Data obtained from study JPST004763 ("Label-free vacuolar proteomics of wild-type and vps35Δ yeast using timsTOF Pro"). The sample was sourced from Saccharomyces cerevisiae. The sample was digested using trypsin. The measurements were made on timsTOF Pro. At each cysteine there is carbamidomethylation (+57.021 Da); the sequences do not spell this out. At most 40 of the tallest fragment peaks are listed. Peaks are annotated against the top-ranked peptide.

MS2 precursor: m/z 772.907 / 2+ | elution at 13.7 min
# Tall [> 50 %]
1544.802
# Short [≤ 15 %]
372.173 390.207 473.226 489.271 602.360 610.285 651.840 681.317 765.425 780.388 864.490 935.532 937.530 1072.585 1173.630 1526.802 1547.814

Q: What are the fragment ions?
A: 390.21 [y4] | 489.27 [y5] | 602.36 [y6] | 765.43 [y7] | 864.49 [y8] | 935.53 [y9] | 1072.59 [y10] | 1173.63 [y11] | 651.84 [y12++] | 372.17 [b3] | 473.23 [b4] | 610.29 [b5] | 681.32 [b6] | 780.39 [b7] | 1544.80 [prec]

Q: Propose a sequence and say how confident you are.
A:
1) LEETHAVYLVASGR - 0.99

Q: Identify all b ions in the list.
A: b3, b4, b5, b6 and b7.

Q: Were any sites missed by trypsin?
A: None were missed.

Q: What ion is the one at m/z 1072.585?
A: m/z 1072.585 = y10; the last 10 residues (HAVYLVASGR), charge 1+.

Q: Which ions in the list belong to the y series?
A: y4, y5, y6, y7, y8, y9, y10, y11 and y12.